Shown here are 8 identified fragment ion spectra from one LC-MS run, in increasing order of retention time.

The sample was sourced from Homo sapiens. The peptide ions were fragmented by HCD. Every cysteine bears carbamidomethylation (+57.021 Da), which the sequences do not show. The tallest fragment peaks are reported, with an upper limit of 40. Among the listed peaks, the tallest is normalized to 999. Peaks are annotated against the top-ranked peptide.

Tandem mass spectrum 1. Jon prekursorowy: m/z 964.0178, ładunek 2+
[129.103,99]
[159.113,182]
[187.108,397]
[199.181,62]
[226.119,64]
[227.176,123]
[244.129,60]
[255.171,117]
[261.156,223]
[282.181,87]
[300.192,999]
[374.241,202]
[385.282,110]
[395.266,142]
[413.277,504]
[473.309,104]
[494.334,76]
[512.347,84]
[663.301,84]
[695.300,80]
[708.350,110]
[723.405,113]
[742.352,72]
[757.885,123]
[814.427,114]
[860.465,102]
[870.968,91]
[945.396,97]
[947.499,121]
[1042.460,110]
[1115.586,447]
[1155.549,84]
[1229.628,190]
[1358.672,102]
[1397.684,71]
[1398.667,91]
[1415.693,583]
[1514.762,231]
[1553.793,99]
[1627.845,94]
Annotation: 261.16 y2+ +NK, 374.24 y3+ +L, 473.31 y4+ +V, 723.41 y6+ +SY, 860.47 y7+ +H, 947.50 y8+ +S, 1115.59 y10+ +PA, 1229.63 y11+ +N, 1358.67 y12+ +E, 1415.69 y13+ +G, 708.35 y13++, 1514.76 y14+ +V, 757.89 y14++, 1627.85 y15+ +L, 814.43 y15++, 870.97 y16++ +I, 187.11 b2+ +SV, 300.19 b3+ +I, 413.28 b4+ +L, 512.35 b5+ +V, 1553.79 b15+, 129.10 y1-H2O+, 244.13 y2-NH3+, 1397.68 y13-H2O+, 1398.67 y13-NH3+, 282.18 b3-H2O+, 395.27 b4-H2O+, 494.33 b5-H2O+, 159.11 a2+, 385.28 a4+, 199.18 internal-IL-CO, 227.18 internal-IL
Top candidate: SVILVGENPASHSYVLNK (99%)
Mass error: -0.0 ppm; Protein's organism: Homo sapiens; Residues whose order the peaks leave open: S1-V2, P9-A10, S13-Y14, N17-K18

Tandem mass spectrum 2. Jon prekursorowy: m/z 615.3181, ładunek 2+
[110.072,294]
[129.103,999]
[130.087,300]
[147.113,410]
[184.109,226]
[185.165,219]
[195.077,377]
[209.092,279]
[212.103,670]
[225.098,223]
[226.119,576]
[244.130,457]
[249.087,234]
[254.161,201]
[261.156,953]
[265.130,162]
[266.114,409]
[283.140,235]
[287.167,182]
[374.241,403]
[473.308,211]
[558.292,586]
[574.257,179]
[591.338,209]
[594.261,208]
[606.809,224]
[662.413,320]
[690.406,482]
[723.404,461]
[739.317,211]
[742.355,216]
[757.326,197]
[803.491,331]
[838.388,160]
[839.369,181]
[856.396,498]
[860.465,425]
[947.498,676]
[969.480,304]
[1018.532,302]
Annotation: 147.11 y1+ +K, 261.16 y2+ +N, 374.24 y3+ +L, 473.31 y4+ +V, 723.40 y6+ +SY, 860.47 y7+ +H, 947.50 y8+ +S, 1018.53 y9+ +A, 558.29 y10++ +P, 212.10 b2+ +NP, 283.14 b3+ +A, 594.26 b6+ +SHS, 757.33 b7+ +Y, 856.40 b8+ +V, 969.48 b9+ +L, 129.10 y1-H2O+, 130.09 y1-NH3+, 244.13 y2-NH3+, 195.08 b2-NH3+, 265.13 b3-H2O+, 266.11 b3-NH3+, 739.32 b7-H2O+, 838.39 b8-H2O+, 839.37 b8-NH3+, 184.11 a2+, 606.81 precursor-NH3++, 225.10 internal-SH, 110.07 Imm-H
Top candidate: NPASHSYVLNK (99%)
Mass error: +1.3 ppm; Protein's organism: Homo sapiens; Residues whose order the peaks leave open: none

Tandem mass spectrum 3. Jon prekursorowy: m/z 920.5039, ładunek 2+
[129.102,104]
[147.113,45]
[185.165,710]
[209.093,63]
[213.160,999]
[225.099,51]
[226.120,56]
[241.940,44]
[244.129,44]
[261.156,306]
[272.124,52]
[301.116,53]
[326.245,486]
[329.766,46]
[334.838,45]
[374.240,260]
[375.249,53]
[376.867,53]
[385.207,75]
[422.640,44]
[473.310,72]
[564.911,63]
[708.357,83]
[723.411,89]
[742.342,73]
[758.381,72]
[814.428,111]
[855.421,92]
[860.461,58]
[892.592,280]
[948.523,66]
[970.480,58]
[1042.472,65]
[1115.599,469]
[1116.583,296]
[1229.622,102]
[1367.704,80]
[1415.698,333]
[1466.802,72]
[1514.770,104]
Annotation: 147.11 y1+ +K, 261.16 y2+ +N, 374.24 y3+ +L, 473.31 y4+ +V, 723.41 y6+ +SY, 860.46 y7+ +H, 1115.60 y10+ +PAS, 1229.62 y11+ +N, 1415.70 y13+ +GE, 708.36 y13++, 1514.77 y14+ +V, 814.43 y15++ +L, 213.16 b2+ +VI, 326.25 b3+ +L, 1367.70 b13+, 129.10 y1-H2O+, 244.13 y2-NH3+, 185.17 a2+, 225.10 internal-SH, 301.12 internal-GEN
Top candidate: VILVGENPASHSYVLNK (99%)
Mass error: +2.3 ppm; Protein's organism: Homo sapiens; Residues whose order the peaks leave open: V1-I2, G5-E6, P8-S10, S12-Y13

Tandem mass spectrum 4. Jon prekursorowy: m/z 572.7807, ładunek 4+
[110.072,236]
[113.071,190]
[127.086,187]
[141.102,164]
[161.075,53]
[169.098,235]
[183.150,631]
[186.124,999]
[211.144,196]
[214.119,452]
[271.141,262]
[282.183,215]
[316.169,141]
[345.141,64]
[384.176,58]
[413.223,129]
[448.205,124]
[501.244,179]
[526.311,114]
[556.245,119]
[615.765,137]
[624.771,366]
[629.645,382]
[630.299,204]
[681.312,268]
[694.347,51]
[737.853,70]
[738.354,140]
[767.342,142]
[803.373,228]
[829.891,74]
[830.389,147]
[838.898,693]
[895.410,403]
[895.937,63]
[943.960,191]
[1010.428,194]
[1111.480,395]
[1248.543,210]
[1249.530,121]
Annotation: 345.14 y4+, 501.24 y5+ +R, 767.34 y7+ +HE, 384.18 y7++, 895.41 y9+ +GA, 448.21 y9++, 1010.43 y10+ +D, 1111.48 y11+ +T, 556.25 y11++, 1248.54 y12+ +H, 624.77 y12++, 681.31 y13++ +L, 737.85 y14++ +L, 803.37 y15++ +M, 838.90 y16++ +A, 943.96 y18++ +PI, 629.65 y18+++, 214.12 b2+ +NV, 271.14 b3+ +G, 615.77 y12-H2O++, 829.89 y16-H2O++, 830.39 y16-NH3++, 186.12 a2+, 183.15 internal-PI-CO, 211.14 internal-PI, 282.18 internal-PIA, 316.17 internal-IAM, 413.22 internal-MPIA, 110.07 Imm-H
Top candidate: NVGMPIAMLLHTDGAHERPGGD (99%)
Mass error: +4.3 ppm; Protein's organism: Homo sapiens; Residues whose order the peaks leave open: N1-V2, P5-I6, G14-A15, H16-E17, P19-D22

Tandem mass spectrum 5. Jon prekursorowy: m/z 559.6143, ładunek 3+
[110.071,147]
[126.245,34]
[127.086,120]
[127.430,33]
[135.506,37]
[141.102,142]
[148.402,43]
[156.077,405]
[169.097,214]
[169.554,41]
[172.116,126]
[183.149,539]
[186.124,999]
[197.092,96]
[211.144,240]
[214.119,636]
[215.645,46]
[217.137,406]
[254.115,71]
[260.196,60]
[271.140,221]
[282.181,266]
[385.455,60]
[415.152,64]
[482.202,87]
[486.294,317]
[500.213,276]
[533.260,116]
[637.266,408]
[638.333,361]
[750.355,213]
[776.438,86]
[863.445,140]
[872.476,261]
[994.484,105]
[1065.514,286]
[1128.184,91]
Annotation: 156.08 y1+ +H, 500.21 y5+, 637.27 y6+ +H, 750.36 y7+ +L, 863.45 y8+ +L, 994.48 y9+ +M, 1065.51 y10+ +A, 533.26 y10++, 638.33 y12++ +PI, 214.12 b2+ +NV, 271.14 b3+ +G, 197.09 b2-NH3+, 254.12 b3-NH3+, 482.20 b5-NH3+, 186.12 a2+, 183.15 internal-PI-CO, 211.14 internal-PI, 282.18 internal-PIA, 110.07 Imm-H
Top candidate: NVGMPIAMLLHTDGAH (99%)
Mass error: +2.2 ppm; Protein's organism: Homo sapiens; Residues whose order the peaks leave open: N1-V2, P5-I6, T12-A15

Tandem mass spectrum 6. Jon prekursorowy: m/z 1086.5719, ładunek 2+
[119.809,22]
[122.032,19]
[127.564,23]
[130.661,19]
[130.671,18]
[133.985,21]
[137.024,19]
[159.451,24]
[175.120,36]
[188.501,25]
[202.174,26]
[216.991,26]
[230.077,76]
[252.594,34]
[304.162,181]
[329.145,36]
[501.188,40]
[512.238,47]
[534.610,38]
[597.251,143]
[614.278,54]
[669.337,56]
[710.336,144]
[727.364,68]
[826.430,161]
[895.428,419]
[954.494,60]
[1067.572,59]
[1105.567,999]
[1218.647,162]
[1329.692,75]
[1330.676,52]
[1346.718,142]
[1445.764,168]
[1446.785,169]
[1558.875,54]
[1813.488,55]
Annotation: 175.12 y1+ +R, 304.16 y2+ +E, 669.34 y5+ +HID, 895.43 y7+ +PE, 1105.57 y9+ +PL, 1218.65 y10+ +L, 1346.72 y11+ +Q, 1445.76 y12+ +V, 1558.88 y13+ +L, 230.08 b2+ +DN, 329.15 b3+ +V, 501.19 b5+ +DG, 614.28 b6+ +L, 727.36 b7+ +L, 826.43 b8+ +V, 954.49 b9+ +Q, 1067.57 b10+ +L, 1329.69 y11-NH3+, 597.25 b6-NH3+, 710.34 b7-NH3+
Top candidate: DNVDGLLVQLPLPEHIDER (99%)
Mass error: +3.2 ppm; Protein's organism: Homo sapiens; Residues whose order the peaks leave open: D1-N2, D4-G5, P11-L12, P13-E14, H15-D17

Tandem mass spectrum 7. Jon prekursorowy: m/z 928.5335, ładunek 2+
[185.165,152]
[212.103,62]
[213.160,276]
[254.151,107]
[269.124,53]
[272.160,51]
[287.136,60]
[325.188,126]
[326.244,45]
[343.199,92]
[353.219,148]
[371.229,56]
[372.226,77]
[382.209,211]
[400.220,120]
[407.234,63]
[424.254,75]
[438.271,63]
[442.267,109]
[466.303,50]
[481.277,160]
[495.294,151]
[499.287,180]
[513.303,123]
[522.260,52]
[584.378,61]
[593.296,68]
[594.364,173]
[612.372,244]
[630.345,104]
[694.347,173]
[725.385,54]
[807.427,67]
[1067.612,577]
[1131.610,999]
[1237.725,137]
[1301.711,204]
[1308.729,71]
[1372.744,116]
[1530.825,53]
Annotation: 407.23 y3+ +M(ox)IK, 522.26 y4+ +D, 593.30 y5+ +A, 694.35 y6+ +T, 807.43 y7+ +I, 1131.61 y10+ +PNL, 1301.71 y12+ +GI, 1372.74 y13+ +A, 1530.83 y15+ +SA, 213.16 b2+ +IV, 326.24 b3+ +I, 612.37 b7+, 630.35 y6-CH4SO+, 1067.61 y10-CH4SO+, 1237.73 y12-CH4SO+, 466.30 b5-H2O+, 594.36 b7-H2O+, 185.17 a2+, 584.38 a7+, 212.10 internal-PN, 254.15 internal-ISA-H2O, 272.16 internal-ISA, 287.14 internal-SAAG, 325.19 internal-IPN, 343.20 internal-ISAA, 371.23 internal-VISA, 382.21 internal-GIPN, 438.27 internal-IPNL, 442.27 internal-NLIT
Top candidate: IVISAAGIPNLITADM(ox)IK (99%)
Mass error: +1.9 ppm; Protein's organism: Homo sapiens; Residues whose order the peaks leave open: I1-V2, S4-A5, P9-L11, M16-K18

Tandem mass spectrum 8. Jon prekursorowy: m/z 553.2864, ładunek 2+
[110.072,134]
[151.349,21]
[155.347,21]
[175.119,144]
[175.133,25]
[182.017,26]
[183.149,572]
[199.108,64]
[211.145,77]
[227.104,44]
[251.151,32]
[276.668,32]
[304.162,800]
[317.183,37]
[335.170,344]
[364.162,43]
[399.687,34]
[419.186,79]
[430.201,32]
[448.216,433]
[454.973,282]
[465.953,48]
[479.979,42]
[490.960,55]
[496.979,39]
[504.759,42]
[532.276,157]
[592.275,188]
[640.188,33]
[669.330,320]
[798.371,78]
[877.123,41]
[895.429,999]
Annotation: 175.12 y1+ +R, 304.16 y2+ +E, 419.19 y3+ +D, 532.28 y4+ +I, 669.33 y5+ +H, 335.17 y5++, 798.37 y6+ +E, 399.69 y6++, 895.43 y7+ +P, 448.22 y7++, 504.76 y8++ +L, 211.15 b2+ +PL, 183.15 a2+, 199.11 internal-PE-CO, 227.10 internal-PE, 251.15 internal-HI, 364.16 internal-PEH, 592.28 internal-PEHID, 110.07 Imm-H
Top candidate: PLPEHIDER (99%)
Mass error: +1.7 ppm; Protein's organism: Homo sapiens; Residues whose order the peaks leave open: none